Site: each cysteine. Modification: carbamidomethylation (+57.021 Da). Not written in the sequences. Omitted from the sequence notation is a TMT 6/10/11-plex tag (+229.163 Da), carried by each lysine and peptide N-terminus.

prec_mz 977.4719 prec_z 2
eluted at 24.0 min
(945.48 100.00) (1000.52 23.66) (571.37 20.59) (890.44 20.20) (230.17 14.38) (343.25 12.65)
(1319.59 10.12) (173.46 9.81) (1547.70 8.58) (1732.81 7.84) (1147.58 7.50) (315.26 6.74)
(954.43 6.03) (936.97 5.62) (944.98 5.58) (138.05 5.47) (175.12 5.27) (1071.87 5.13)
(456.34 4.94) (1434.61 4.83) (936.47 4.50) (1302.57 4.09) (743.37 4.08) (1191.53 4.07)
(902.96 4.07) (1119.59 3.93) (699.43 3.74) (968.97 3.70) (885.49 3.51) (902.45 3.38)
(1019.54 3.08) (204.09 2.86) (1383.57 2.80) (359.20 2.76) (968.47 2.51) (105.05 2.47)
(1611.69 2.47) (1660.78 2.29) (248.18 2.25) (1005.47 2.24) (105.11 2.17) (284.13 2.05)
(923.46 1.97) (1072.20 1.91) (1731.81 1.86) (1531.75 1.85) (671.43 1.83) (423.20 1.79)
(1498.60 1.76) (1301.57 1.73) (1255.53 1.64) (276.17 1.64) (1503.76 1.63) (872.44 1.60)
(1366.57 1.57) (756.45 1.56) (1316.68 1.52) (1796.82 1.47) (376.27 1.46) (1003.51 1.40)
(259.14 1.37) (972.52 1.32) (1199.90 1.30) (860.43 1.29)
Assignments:
945.48 precursor-CH4SO(2+)
1000.52 b7
571.37 b3
890.44 y8-CH4SO
230.17 cleaved tag
343.25 b1
1319.59 y12-CH4SO
1547.70 y14-CH4SO
1147.58 b8
315.26 a1
954.43 y8
175.12 y1
456.34 b2
1434.61 y13-CH4SO
743.37 y7-CH4SO
1191.53 y11-CH4SO
1119.59 a8
699.43 b4
968.97 precursor-NH3(2+)
885.49 b6
359.20 y3-CH4SO
968.47 precursor-H2O(2+)
1611.69 y14
1660.78 b13-H2O
1005.47 y9-CH4SO
1531.75 b12
671.43 a4
423.20 y3
1255.53 y11
276.17 y2
1503.76 a12
1366.57 y12-NH3
756.45 b5
259.14 y2-NH3
972.52 a7
Leading candidate: ILDQGEDFPASEM[+15.9949]TR
Reliability: 99%
Not ruled out: none found
Modified residues: oxidation on M13 | Formula: C80[13C]4H133N20[15N]O30S | Calculated monoisotopic mass: 1952.9352 Da | Share of listed intensity explained: 76% | Bonds covered: 11 of 14 | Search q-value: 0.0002 | Organism: Homo sapiens | Order not shown by the fragments: P9-E12

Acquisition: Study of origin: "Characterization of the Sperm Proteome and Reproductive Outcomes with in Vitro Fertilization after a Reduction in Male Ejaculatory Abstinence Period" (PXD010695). The material is from Homo sapiens. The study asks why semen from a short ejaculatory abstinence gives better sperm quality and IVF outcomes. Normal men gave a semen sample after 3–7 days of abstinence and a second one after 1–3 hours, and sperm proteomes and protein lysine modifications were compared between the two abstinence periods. Experimental condition: material: sperm from semen; clinical group: normal. The proteins had been digested by trypsin. The fragmentation method was HCD, and the measurements were made on Orbitrap Fusion.